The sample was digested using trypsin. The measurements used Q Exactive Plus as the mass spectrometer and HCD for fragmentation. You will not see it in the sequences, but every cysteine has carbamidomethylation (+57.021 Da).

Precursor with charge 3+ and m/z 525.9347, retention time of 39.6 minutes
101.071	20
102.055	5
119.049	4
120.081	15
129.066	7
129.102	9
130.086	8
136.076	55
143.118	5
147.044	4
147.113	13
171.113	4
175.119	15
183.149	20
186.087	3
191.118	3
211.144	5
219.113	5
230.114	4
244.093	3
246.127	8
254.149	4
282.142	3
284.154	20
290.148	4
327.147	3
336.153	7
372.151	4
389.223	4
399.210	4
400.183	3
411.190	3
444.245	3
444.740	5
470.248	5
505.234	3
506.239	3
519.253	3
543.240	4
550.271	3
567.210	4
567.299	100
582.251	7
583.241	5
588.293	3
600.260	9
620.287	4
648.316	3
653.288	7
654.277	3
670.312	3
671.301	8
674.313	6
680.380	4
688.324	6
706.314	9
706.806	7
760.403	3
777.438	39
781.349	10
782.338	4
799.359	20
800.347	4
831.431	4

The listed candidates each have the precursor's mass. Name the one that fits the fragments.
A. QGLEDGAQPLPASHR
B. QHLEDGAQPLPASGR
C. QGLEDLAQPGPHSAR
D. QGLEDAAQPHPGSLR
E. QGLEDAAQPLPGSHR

Final answer: A, QGLEDGAQPLPASHR. Ion matches (b and y): 13 for A, 1 for B, 6 for C, 3 for D and 4 for E.

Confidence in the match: very strong
What each peak is: 175.119 -> y1, 399.210 -> y3, 470.248 -> y4, 567.299 -> y5, 284.154 -> y5 2+, 680.380 -> y6, 777.438 -> y7, 389.223 -> y7 2+, 186.087 -> b2, 543.240 -> b5, 600.260 -> b6, 671.301 -> b7, 799.359 -> b8, 550.271 -> y5-NH3, 760.403 -> y7-NH3, 444.245 -> y8-H2O 2+, 444.740 -> y8-NH3 2+, 282.142 -> b3-NH3, 411.190 -> b4-NH3, 582.251 -> b6-H2O, 583.241 -> b6-NH3, 653.288 -> b7-H2O, 654.277 -> b7-NH3, 781.349 -> b8-H2O, 782.338 -> b8-NH3, 101.071 -> a1, 129.066 -> int GA, 143.118 -> int GL-CO, 171.113 -> int GL, 183.149 -> int PL-CO, 211.144 -> int PL, 244.093 -> int DGA, 372.151 -> int DGAQ, 102.055 -> imm E